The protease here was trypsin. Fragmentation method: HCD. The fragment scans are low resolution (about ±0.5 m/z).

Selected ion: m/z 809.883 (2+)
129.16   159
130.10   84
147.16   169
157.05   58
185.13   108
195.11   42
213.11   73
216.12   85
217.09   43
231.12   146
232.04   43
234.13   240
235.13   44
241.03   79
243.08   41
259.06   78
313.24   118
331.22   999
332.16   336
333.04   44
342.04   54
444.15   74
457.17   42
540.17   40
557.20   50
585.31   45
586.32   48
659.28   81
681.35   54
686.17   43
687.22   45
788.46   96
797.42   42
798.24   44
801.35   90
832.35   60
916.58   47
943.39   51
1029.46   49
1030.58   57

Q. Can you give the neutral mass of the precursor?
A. 1617.751 Da, found by subtracting 1.00728 from the m/z and multiplying the difference by 2.

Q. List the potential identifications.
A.
* EETDDNKQNTLPSK	99%

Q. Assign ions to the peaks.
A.
- y1 +K, 147.16
- y2 +S, 234.13
- y3 +P, 331.22
- y4 +L, 444.15
- y6 +NT, 659.28
- y9 +NKQ, 1029.46
- b2 +EE, 259.06
- b7, 832.35
- y1-H2O, 129.16
- y2-H2O, 216.12
- y3-H2O, 313.24
- b2-H2O, 241.03
- b3-H2O, 342.04
- b4-H2O, 457.17
- b6-H2O, 686.17
- b6-NH3, 687.22
- b8-NH3, 943.39
- a2, 231.12